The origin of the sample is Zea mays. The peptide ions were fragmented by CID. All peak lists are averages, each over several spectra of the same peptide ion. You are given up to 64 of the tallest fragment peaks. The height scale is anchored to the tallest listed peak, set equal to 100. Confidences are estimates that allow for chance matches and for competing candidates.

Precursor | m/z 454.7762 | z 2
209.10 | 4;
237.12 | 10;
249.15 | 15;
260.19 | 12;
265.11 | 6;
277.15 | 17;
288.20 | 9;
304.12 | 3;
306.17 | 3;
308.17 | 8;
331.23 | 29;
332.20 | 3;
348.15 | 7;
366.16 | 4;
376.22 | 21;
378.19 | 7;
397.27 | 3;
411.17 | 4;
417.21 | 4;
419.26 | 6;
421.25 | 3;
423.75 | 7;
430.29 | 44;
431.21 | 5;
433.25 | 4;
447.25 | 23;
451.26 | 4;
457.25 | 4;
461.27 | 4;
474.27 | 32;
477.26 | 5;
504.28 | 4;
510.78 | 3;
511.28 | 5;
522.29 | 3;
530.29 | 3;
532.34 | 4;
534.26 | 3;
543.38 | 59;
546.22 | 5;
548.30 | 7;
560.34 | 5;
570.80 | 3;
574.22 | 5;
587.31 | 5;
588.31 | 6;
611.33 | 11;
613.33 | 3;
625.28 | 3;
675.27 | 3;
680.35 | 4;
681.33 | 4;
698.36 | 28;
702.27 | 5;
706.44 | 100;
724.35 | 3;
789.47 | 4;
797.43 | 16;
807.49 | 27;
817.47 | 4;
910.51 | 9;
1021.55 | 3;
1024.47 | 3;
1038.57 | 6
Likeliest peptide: TTYIVALK
Estimated confidence: 99%
Mods: none
Formula: C43H73N9O12
Theoretical neutral mass: 907.5379 Da
Share of listed intensity explained: 59%
Bond coverage: 6 of 7
Order not fixed by the main ion series: L7-K8
Ions assigned:
* 706.44 = y6
* 543.38 = y5
* 430.29 = y4
* 331.23 = y3
* 807.49 = y7
* 447.25 = int YIVA
* 376.22 = int YIV
* 277.15 = int YI
* 249.15 = int YI-28
* 260.19 = y2
* 237.12 = int TY-28
* 348.15 = b3-18
* 378.19 = int TYI
* 265.11 = int TY
* 477.26 = int TYIV
* 366.16 = b3
* 789.47 = y7-18
* 397.27 = int IVAL